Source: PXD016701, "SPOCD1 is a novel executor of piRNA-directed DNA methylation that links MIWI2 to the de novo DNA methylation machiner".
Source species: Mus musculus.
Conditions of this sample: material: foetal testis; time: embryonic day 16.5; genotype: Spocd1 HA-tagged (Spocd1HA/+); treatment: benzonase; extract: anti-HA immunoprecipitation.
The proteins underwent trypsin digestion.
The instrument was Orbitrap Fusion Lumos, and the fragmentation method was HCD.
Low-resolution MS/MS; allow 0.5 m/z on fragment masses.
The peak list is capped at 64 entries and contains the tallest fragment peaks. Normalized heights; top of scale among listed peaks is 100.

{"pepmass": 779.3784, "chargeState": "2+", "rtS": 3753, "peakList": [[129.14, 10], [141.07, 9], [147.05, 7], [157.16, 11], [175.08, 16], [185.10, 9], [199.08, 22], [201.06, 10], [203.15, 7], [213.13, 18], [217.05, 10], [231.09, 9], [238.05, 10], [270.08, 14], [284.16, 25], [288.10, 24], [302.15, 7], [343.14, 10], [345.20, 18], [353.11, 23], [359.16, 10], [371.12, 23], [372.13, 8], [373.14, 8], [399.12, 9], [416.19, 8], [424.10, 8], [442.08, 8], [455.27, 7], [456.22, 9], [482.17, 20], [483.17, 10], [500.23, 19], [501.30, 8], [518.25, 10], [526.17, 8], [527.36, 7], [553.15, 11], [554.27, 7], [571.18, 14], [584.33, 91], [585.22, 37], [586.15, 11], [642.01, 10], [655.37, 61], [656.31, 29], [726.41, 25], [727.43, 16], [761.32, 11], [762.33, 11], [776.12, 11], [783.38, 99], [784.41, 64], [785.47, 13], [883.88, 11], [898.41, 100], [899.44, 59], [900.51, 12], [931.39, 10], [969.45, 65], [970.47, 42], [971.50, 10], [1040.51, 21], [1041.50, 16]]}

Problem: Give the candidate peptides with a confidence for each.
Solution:
#1 ETASEAADGAAPAAGLR, 99%

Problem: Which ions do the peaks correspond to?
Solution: 898.41 = y10+; 783.38 = y9+; 584.33 = y6+; 969.45 = y11+; 784.41 = y9+ 13C; 655.37 = y7+; 899.44 = y10+ 13C; 970.47 = y11+ 13C; 585.22 = y6+ 13C; 656.31 = y7+ 13C; 726.41 = y8+; 284.16 = b3-H2O+; 288.10 = y2+; 371.12 = b4-H2O+; 1040.51 = y12+; 500.23 = b5-H2O+; 345.20 = y3+; 213.13 = b2-H2O+; 175.08 = y1+; 1041.50 = y12+ 13C; 571.18 = b6-H2O+; 270.08 = y2-H2O+; 157.16 = y1-H2O+; 518.25 = b5+; 231.09 = b2+; 416.19 = y4+; 501.30 = b5-H2O+ 13C; 302.15 = b3+; 203.15 = a2+